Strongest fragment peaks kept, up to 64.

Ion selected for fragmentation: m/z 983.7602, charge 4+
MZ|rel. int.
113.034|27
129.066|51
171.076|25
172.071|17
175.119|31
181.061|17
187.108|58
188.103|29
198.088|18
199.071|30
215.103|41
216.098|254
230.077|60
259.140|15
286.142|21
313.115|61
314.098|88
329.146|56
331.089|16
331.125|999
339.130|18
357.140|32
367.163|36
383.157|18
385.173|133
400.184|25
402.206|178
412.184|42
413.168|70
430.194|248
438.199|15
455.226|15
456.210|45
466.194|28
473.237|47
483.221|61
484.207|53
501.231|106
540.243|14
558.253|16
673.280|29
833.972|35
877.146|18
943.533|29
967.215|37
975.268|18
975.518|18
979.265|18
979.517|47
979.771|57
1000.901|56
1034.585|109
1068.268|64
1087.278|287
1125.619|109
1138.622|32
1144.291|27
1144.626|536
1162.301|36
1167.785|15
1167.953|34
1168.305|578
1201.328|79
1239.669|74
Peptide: TNDVAGDGTTTATVLAESIYREGLRNVTAGANPISLQR
Est. probability: 90%
Lower-ranked matches: none in contention
Mass error: +2.1 ppm; Protein match: Chaperonin GroEL (groEL, B2UKV8); Position in protein: 80-117; Taxon: Akkermansia muciniphila
Marked peaks: int(AG) at 129.066 | y1 at 175.119 | int(DV-CO) at 187.108 | a2 at 188.103 | b2-H2O at 198.088 | b2-NH3 at 199.071 | int(DV) at 215.103 | b2 at 216.098 | int(ND) at 230.077 | int(DVA) at 286.142 | b3-H2O at 313.115 | b3-NH3 at 314.098 | int(NDV) at 329.146 | b3 at 331.125 | int(NDVA) at 400.184 | b4-H2O at 412.184 | b4-NH3 at 413.168 | b4 at 430.194 | a5 at 473.237 | b5-H2O at 483.221 | b5-NH3 at 484.207 | b5 at 501.231 | b6-H2O at 540.243 | b6 at 558.253 | b7 at 673.280 | y16++ at 833.972 | prec-H2O++++ at 979.265 | prec-H2O++++ isotope at 979.517 | prec-H2O++++ 2nd isotope at 979.771

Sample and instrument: The biological material was derived from Akkermansia muciniphila ATCC BAA-835. Sample conditions: strain: MucT (ATCC BAA-835); material: cells; medium: basal medium; treatment: vehicle control; time: 21 h. enzyme=trypsin. Fragment spectra were generated by HCD and measured on Orbitrap Exploris 480.